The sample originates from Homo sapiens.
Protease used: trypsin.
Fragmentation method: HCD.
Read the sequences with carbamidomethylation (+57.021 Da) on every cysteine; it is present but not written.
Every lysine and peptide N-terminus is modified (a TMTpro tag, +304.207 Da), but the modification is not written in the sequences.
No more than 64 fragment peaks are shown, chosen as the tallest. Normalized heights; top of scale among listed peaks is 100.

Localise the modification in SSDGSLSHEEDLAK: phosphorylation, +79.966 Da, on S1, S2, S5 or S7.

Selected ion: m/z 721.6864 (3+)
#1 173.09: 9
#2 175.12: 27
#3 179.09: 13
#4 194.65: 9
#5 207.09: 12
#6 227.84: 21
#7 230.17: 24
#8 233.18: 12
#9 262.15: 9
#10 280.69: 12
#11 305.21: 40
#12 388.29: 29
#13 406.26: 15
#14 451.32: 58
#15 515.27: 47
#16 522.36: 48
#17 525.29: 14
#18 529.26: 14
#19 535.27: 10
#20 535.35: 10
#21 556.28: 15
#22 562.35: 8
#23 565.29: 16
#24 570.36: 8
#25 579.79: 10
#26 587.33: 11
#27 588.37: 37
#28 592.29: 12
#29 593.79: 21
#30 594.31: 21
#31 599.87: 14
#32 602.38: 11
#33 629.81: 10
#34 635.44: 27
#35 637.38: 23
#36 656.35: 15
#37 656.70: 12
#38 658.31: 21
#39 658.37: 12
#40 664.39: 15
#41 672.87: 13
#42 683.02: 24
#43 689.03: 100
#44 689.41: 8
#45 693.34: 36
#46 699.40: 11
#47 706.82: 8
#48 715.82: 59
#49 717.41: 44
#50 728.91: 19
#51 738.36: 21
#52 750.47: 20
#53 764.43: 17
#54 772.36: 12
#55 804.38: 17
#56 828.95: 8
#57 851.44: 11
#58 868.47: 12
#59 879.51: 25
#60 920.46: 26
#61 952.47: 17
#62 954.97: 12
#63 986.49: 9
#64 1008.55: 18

The position is S7, as in SSDGSLS[+79.9663]HEEDLAK. b5 at 738.36 and b6 at 851.44 will fit S7 but will not fit S5. The evidence from b3 at 594.31, b5 at 738.36 and b6 at 851.44 fits S7 and not S2. Checked against b3 at 594.31, b5 at 738.36 and b6 at 851.44: S7 fits, no fit for S1.

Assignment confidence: near certain, 99%
Marked peaks: 451.32 [y1], 522.36 [y2], 635.44 [y3], 750.47 [y4], 879.51 [y5], 1008.55 [y6], 594.31 [b3], 738.36 [b5], 851.44 [b6], 920.46 [b7-H3PO4], 529.26 [b8-H3PO4++], 593.79 [b9-H3PO4++], 658.31 [b10-H3PO4++], 715.82 [b11-H3PO4++], 772.36 [b12-H3PO4++], 689.03 [precursor-H3PO4+++], 305.21 [intact tag]